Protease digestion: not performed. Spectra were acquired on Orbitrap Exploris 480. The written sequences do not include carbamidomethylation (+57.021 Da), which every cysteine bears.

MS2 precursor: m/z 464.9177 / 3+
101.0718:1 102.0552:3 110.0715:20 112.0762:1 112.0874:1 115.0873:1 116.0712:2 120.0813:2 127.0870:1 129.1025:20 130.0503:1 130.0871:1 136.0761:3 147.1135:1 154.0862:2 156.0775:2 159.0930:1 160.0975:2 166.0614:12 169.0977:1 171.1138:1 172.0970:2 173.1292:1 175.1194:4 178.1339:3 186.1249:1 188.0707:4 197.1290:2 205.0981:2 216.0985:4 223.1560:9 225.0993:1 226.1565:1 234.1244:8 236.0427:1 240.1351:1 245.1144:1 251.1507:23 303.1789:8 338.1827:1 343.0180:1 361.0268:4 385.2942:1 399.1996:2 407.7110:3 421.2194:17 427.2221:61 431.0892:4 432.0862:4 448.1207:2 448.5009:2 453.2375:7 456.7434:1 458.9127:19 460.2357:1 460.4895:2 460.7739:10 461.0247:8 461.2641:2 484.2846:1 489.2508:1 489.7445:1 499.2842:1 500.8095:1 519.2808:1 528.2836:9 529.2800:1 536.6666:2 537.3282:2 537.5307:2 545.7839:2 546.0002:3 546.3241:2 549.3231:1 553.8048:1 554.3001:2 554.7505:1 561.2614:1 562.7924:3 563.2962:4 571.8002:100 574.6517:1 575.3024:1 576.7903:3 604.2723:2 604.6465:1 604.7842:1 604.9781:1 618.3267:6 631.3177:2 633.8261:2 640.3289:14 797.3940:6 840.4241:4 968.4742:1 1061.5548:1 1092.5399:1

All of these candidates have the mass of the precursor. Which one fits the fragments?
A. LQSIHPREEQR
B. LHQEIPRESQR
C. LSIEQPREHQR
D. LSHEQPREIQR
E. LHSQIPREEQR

Option E, LHSQIPREEQR. Matched ions (b and y): 6 for A, 7 for B, 4 for C, 7 for D and 10 for E.

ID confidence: 0.99
Assigned peaks:
571.8002 → y9^2
427.2221 → y10^3
251.1507 → b2
110.0715 → imm H
458.9127 → precursor-18^3
640.3289 → y10^2
223.1560 → a2
528.2836 → y8^2
303.1789 → y2
797.3940 → y6-17
216.0985 → internal-SQ
175.1194 → y1
563.2962 → y9-18^2 M+1
562.7924 → y9-18^2
102.0552 → imm E
407.7110 → y6^2
399.1996 → y6-17^2
631.3177 → y10-18^2
545.7839 → b9^2
225.0993 → internal-HS
519.2808 → y8-18^2
112.0874 → imm R-17
101.0718 → imm Q
338.1827 → b3
561.2614 → y4